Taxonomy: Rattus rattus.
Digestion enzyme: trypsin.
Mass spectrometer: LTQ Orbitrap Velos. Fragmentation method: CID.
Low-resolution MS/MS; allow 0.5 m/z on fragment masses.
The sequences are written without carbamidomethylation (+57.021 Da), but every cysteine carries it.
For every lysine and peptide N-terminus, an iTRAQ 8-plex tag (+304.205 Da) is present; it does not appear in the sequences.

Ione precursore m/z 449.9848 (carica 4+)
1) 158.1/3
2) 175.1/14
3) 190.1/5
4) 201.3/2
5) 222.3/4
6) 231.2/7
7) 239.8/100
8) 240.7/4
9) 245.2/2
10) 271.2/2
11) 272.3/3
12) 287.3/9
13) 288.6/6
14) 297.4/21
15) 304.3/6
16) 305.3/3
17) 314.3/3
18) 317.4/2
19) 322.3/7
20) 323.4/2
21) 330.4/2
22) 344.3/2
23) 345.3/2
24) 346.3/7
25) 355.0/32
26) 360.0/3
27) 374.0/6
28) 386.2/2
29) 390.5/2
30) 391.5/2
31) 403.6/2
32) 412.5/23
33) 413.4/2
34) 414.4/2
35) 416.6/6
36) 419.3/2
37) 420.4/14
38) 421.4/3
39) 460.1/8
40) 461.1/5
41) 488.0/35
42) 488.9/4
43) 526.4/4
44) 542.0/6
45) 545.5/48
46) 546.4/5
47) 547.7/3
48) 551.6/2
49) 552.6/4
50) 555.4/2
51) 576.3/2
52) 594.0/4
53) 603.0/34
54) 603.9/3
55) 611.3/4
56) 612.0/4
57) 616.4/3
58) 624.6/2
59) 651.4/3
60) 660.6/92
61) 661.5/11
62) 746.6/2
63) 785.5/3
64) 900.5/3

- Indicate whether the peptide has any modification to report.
  No modifications to list.

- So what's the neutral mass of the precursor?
  Multiplying (m/z − 1.00728) by 4 gives a neutral mass of 1795.910 Da.

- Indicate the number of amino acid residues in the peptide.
  The peptide has 12 residues.

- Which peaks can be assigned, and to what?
  175.1 -> y1 | 239.8 -> y3^2+ | 297.4 -> y4^2+ | 355.0 -> y5^2+ | 412.5 -> y6^2+ | 526.4 -> y8^2+ | 611.3 -> y10^2+ | 420.4 -> b1 | 488.0 -> b6^2+ | 545.5 -> b7^2+ | 603.0 -> b8^2+ | 660.6 -> b9^2+ | 616.4 -> b3-17 | 421.4 -> b1 iso1

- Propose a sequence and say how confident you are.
  DRGIIDDDDFRR
Probability: 99%
Not ruled out: none

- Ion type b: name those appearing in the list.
  b1, b6, b7, b8 and b9.

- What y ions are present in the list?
  y1, y3, y4, y5, y6, y8 and y10.